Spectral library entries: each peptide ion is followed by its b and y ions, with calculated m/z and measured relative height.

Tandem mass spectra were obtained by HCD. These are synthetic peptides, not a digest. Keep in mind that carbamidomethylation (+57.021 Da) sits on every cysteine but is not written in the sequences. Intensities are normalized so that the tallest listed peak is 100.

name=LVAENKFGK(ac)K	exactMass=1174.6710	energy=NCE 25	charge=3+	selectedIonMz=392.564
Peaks
147.113[3.0] y1,213.160[8.0] b2,374.240[5.0] y3,382.227[11.0] y6^2+,446.748[6.0] y7^2+,482.267[100.0] y8^2+,521.308[11.0] y4,531.801[33.0] y9^2+,649.403[3.0] y5,763.446[8.0] y6
892.489[3.0] y7,963.526[1.0] y8

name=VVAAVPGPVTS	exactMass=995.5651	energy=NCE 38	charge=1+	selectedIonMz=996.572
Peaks
199.144[43.0] b2,207.098[16.0] y2,270.181[100.0] b3,306.166[2.0] y3,341.218[46.0] b4,403.219[37.0] y4,460.240[15.0] y5,557.293[56.0] y6,656.361[3.0] y7

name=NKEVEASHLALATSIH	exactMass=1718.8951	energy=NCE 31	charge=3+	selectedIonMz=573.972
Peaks
156.077[100.0] y1,243.145[10.0] b2,269.161[7.0] y2,356.193[5.0] y3,372.188[10.0] b3,448.217[19.0] b8^2+,457.241[6.0] y4,471.256[3.0] b4,481.775[4.0] y9^2+,504.759[7.0] b9^2+
525.291[2.0] y10^2+,528.278[12.0] y5,540.278[14.0] b10^2+,560.809[5.0] y11^2+,596.820[5.0] b11^2+,600.299[2.0] b5,625.330[6.0] y12^2+,632.338[4.0] b12^2+,641.362[12.0] y6,671.336[2.0] b6
674.865[13.0] y13^2+,712.399[22.0] y7,726.378[3.0] b14^2+,739.386[18.0] y14^2+,758.368[6.0] b7,782.920[2.0] b15^2+,825.483[9.0] y8,895.427[2.0] b8,962.542[2.0] y9

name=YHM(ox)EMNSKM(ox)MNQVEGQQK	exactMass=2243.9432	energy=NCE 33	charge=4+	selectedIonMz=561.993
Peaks
147.113[10.0] y1,275.171[13.0] y2,289.107[2.0] b4^2+,301.130[34.0] b2,344.685[2.0] y6^2+,354.628[5.0] b5^2+,448.165[6.0] b3,455.165[2.0] b7^2+,460.251[39.0] y4,477.184[8.0] b11^3+
519.870[3.0] b12^3+,577.208[20.0] b4,589.294[100.0] y5,592.730[2.0] b9^2+,658.251[13.0] b10^2+,688.362[33.0] y6,708.248[10.0] b5,715.272[12.0] b11^2+,779.301[8.0] b12^2+,822.291[6.0] b6
909.323[2.0] b7,1037.418[3.0] b8

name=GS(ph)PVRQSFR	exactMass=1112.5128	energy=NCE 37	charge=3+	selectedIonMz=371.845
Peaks
175.119[49.0] y1,225.027[3.0] b2,322.187[16.0] y2,347.193[22.0] y5^2+,396.727[100.0] y6^2+,409.219[24.0] y3,445.254[40.0] y7^2+,537.278[30.0] y4,693.379[2.0] y5

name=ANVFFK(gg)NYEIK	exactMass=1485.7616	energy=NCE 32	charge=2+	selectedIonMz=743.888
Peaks
147.113[14.0] y1,186.087[100.0] b2,260.197[15.0] y2,285.156[39.0] b3,389.239[5.0] y3,432.224[5.0] b4,528.280[8.0] y7^2+,552.303[11.0] y4,579.293[2.0] b5,601.814[11.0] y8^2+
651.348[4.0] y9^2+,666.346[23.0] y5,821.430[2.0] b6,908.484[27.0] y6,1055.552[40.0] y7,1202.620[42.0] y8,1227.579[1.0] b9,1301.689[7.0] y9

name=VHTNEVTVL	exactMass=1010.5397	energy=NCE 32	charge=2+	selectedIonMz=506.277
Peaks
132.102[43.8] y1,231.170[35.6] y2,237.135[31.5] b2,291.138[8.2] b5^2+,332.218[1.4] y3,338.182[15.1] b3,340.672[2.7] b6^2+,391.196[20.5] b7^2+,452.225[9.6] b4,581.268[100.0] b5
680.336[43.8] b6,781.384[41.1] b7,880.452[9.6] b8

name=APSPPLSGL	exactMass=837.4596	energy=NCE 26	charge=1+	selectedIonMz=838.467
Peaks
169.097[1.0] b2,353.182[4.0] b4,450.235[1.0] b5,486.292[5.0] y5,563.319[12.0] b6,583.345[100.0] y6,650.351[16.0] b7,670.377[15.0] y7,707.372[5.0] b8,767.430[5.0] y8

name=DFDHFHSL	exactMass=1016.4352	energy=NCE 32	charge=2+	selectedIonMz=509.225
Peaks
110.071[100.0] imm(H),132.102[17.0] y1,219.134[9.0] y2,263.103[2.0] b2,356.193[9.0] y3,378.130[3.0] b3,400.162[22.0] b6^2+,443.678[14.0] b7^2+,503.261[3.0] y4,515.188[27.0] b4
662.257[41.0] b5,799.316[2.0] b6